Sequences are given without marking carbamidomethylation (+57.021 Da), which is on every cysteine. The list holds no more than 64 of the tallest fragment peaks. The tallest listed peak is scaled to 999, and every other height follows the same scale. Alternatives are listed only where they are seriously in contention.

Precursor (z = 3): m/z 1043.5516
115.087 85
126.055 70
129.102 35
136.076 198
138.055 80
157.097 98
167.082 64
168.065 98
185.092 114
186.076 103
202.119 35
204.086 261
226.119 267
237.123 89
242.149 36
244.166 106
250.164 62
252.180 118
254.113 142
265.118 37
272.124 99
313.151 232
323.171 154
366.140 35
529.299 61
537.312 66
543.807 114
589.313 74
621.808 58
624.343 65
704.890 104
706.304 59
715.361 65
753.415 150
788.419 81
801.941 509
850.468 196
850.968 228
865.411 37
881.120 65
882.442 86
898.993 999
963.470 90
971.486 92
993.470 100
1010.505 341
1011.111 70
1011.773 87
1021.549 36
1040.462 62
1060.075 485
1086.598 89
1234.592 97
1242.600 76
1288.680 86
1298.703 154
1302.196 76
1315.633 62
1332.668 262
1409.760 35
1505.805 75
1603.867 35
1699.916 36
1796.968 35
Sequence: LQQQQQQQPPQPPPPPPQPPQPQPGPLR
Certainty: fairly confident
Could also be: none found
Chemical formula: C140H218N42O40; Error: +0.5 ppm; Explained intensity: 54%; Bond coverage: 9 of 27; Source protein: Homeobox protein CDX-2 (CDX2, Q99626); Residues: 249-276; Organism: Homo sapiens; Measured neutral mass: 3127.633 Da; Residues whose order the peaks leave open: L1-Q2, P9-Q11, P16-Q18, P19-R28
Annotation: internal-QP = 226.119; b2+ = 242.149; internal-QPP = 323.171; y10++ = 543.807; y13++ = 704.890; y14++ = 753.415; y15++ = 801.941; y16++ = 850.468; y16++ 13C = 850.968; b7-NH3+ = 865.411; b7+ = 882.442; y17++ = 898.993; b8-NH3+ = 993.470; b8+ = 1010.505; y20++ = 1060.075; y10+ = 1086.598; b11-NH3+ = 1315.633; b11+ = 1332.668; y14+ = 1505.805; y16+ = 1699.916; y17+ = 1796.968

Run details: Taxon: Homo sapiens. Conditions of this sample: material: cells; strain: 143B.TK- and its rho0 derivative (mixed); method: SILAC labelling, Q Exactive; silac mix: rho0 cells versus parental 143B.TK- cells. The proteins underwent trypsin digestion. Acquired with HCD fragmentation.